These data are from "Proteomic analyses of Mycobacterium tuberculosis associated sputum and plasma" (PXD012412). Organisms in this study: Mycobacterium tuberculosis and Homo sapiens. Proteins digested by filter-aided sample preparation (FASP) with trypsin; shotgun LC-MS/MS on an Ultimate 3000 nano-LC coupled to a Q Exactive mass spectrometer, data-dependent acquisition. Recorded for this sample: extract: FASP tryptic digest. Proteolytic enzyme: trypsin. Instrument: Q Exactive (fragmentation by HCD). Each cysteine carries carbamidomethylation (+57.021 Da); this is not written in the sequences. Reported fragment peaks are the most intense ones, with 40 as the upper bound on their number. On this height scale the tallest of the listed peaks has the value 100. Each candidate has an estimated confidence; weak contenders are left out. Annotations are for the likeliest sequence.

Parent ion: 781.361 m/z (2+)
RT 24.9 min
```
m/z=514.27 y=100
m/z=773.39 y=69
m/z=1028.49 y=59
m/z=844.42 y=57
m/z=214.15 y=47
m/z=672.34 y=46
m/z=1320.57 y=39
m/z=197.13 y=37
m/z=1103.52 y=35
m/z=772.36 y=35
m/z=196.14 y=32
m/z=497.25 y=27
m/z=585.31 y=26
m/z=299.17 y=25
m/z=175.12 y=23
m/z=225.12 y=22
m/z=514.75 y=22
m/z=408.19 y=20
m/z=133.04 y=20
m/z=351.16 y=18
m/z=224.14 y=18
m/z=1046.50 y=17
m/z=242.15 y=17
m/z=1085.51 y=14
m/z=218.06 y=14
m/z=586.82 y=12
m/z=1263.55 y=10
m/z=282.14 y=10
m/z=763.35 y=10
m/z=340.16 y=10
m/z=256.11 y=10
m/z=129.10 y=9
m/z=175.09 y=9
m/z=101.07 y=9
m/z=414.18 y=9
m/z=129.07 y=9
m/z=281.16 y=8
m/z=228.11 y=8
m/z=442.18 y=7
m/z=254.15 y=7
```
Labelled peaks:
  175.12 y1 +R
  514.27 y5
  585.31 y6 +A
  672.34 y7 +S
  773.39 y8 +T
  844.42 y9 +A
  1046.50 y10 +W[Oxidation]
  1103.52 y11 +G
  1263.55 y12 +C
  1320.57 y13 +G
  242.15 b2 +QL
  299.17 b3 +G
  497.25 y5-NH3
  1028.49 y10-H2O
  514.75 y10-H2O(2+)
  1085.51 y11-H2O
  224.14 b2-H2O
  225.12 b2-NH3
  281.16 b3-H2O
  282.14 b3-NH3
  442.18 b4-NH3
  101.07 a1
  214.15 a2
  772.36 parent-H2O(2+)
  218.06 int(GC)
  340.16 int(APGN)
  133.04 immonium C(cam)
Rank 1: QLGCGW[Oxidation]ATSAPGNAR - highly likely
Monoisotopic mass: 1560.7103 Da
Explained intensity: 80%
Measured neutral mass: 1560.707 Da